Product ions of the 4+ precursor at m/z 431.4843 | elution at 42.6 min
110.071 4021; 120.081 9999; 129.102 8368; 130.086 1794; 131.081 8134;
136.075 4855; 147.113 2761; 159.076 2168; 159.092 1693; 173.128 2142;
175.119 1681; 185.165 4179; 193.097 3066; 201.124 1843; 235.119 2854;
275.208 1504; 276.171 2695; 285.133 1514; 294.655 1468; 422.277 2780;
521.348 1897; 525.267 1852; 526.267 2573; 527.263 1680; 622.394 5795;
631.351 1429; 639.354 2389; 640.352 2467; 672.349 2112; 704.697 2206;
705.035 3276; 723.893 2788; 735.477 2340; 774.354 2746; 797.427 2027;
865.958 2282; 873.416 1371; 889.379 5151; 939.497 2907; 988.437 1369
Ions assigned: 147.113 y1, 275.208 y2, 422.277 y3, 521.348 y4, 622.394 y5, 735.477 y6, 889.379 b9, 129.102 y1-H2O, 130.086 y1-NH3, 120.081 immonium F, 136.075 immonium Y
Interpretation: DPDRGYGAGVITVFKK
Confidence in the match: high
Alternatives: none in contention
Formula: C78H123N21O23; Matched intensity: 39%; Backbone bonds with an ion: 7 of 15; Organism: Mus musculus; Neutral mass: 1721.908 Da; Order taken from the database: D1-G9

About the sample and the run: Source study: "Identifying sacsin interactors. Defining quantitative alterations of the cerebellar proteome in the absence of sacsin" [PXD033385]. Species in the dataset: Homo sapiens and Mus musculus. Experimental condition: strain: C57BL/6; material: cerebellum; genotype: Sacs knockout; extract: whole tissue lysate (8 M urea); method: Orbitrap Exploris 480. Peptides were produced with trypsin as the protease. Fragmentation = HCD.